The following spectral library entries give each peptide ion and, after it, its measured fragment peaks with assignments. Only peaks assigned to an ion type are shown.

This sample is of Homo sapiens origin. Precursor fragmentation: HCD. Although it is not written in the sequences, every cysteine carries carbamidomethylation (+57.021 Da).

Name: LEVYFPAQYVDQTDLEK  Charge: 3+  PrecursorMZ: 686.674
101.071: I = 27 = Imm-Q / 102.055: I = 10 = Imm-E / 120.081: I = 30 = Imm-F / 129.102: I = 14 = y1-H2O / 130.086: I = 13 = y1-NH3 /
136.076: I = 100 = Imm-Y / 141.102: I = 10 = PA-CO internal / 147.113: I = 26 = y1 / 169.097: I = 15 = PA internal / 215.139: I = 42 = a2 /
229.117: I = 7 = EV internal / 235.145: I = 19 = VY-CO internal / 243.134: I = 63 = b2 / 244.092: I = 10 = DQ internal / 258.144: I = 10 = y2-H2O /
263.138: I = 23 = VY internal / 276.155: I = 9 = y2 / 283.144: I = 8 = YF-CO internal / 297.156: I = 42 = PAQ internal / 311.137: I = 8 = YF internal /
342.202: I = 24 = b3 / 389.239: I = 10 = y3 / 460.166: I = 11 = DQTD internal / 504.265: I = 9 = y4 / 605.314: I = 18 = y5 /
624.342: I = 12 = a5 / 652.333: I = 31 = b5 / 703.844: I = 13 = y12++ / 716.348: I = 14 = y6-NH3 / 733.370: I = 22 = y6 /
848.399: I = 80 = y7 / 850.397: I = 10 = y14-NH3++ / 947.467: I = 40 = y8 / 1110.529: I = 41 = y9 / 1221.561: I = 10 = y10-NH3 /
1406.669: I = 9 = y12
Probability: 0.99

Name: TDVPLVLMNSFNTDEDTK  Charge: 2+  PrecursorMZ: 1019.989
129.102: I = 17 = y1-H2O / 183.149: I = 53 = PL-CO internal / 211.144: I = 74 = PL internal / 217.081: I = 18 = b2 / 248.160: I = 20 = y2 /
310.213: I = 100 = VPL internal / 316.151: I = 17 = b3 / 413.203: I = 24 = b4 / 423.295: I = 20 = PLVL internal / 492.233: I = 14 = y4 /
526.286: I = 54 = b5 / 625.360: I = 18 = b6 / 708.301: I = 18 = y6 / 862.404: I = 42 = y15++ / 969.428: I = 15 = y8 /
1056.446: I = 39 = y9 / 1153.444: I = 15 = y10-NH3 / 1170.478: I = 60 = y10 / 1301.509: I = 72 = y11 / 1414.605: I = 88 = y12 /
1513.680: I = 19 = y13
Probability: 0.99

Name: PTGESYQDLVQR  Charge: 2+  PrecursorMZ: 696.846
136.077: I = 31 = Imm-Y / 159.078: I = 12 = TG internal / 171.114: I = 51 = a2 / 175.120: I = 34 = y1 / 187.073: I = 12 = GE internal /
199.073: I = 5 = ES-H2O internal / 199.109: I = 38 = b2 / 217.084: I = 6 = ES internal / 238.120: I = 19 = b3-H2O / 256.132: I = 5 = b3 /
274.104: I = 10 = GES internal / 286.153: I = 5 = y2-NH3 / 303.180: I = 34 = y2 / 357.179: I = 11 = a4 / 385.175: I = 25 = b4 /
402.247: I = 22 = y3 / 472.203: I = 5 = b5 / 515.334: I = 47 = y4 / 630.363: I = 39 = y5 / 687.838: I = 5 = precursor-H2O++ /
688.338: I = 13 = precursor-NH3++ / 741.396: I = 5 = y6-NH3 / 758.423: I = 59 = y6 / 921.485: I = 38 = y7 / 1008.516: I = 88 = y8 /
1137.561: I = 18 = y9 / 1177.565: I = 11 = y10-NH3 / 1194.585: I = 100 = y10 / 1295.633: I = 54 = y11
Probability: 0.99